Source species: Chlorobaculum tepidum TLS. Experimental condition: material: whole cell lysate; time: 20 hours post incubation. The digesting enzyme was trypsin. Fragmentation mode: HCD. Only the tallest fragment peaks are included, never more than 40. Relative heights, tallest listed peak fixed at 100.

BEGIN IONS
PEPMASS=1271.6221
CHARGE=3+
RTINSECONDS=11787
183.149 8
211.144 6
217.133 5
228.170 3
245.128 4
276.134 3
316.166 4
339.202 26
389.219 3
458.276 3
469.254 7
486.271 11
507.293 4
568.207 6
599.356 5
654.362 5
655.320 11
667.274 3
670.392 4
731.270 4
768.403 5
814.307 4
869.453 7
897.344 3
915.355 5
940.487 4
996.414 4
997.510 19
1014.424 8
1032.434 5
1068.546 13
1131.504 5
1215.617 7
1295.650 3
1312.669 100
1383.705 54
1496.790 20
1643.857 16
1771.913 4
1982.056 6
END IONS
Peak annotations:
y3+ +FFR	469.254
y5+ +GE	655.320
y6+ +I	768.403
y7+ +T	869.453
y8+ +A	940.487
y9+ +G	997.510
y10+ +A	1068.546
y11+ +F	1215.617
y12+ +P	1312.669
y13+ +A	1383.705
y14+ +I	1496.790
y15+ +F	1643.857
y16+ +Q	1771.913
y18+ +PL	1982.056
b5+	568.207
b6+ +Y	731.270
b9+ +TTV	1032.434
b10+ +V	1131.504
y12-NH3+	1295.650
b6-CH4SO+	667.274
b7-H2O+	814.307
b8-H2O+	915.355
b9-H2O+	1014.424
internal PL-CO	183.149
internal PL	211.144
internal PF-CO	217.133
internal PF	245.128
internal QF	276.134
internal APF	316.166
internal PLQ	339.202
internal LQF	389.219
internal PLQF	486.271
internal PAPLQ	507.293
internal PLQFI	599.356
internal PAPLQF	654.362
internal PLQFIA	670.392
What it could be:
1. YGAM(+15.99)EYTTVVSATASDPAPLQFIAPFAGATIGEFFR - very strong
Calculated mass: 3811.8444 Da
Error: +0.0 ppm
Explained intensity: 97%
Backbone bonds with an ion: 18 of 35
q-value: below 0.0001
Protein: ATP synthase subunit alpha (atpA, Q8KAW8)
Location: 217-252
Species: Chlorobaculum tepidum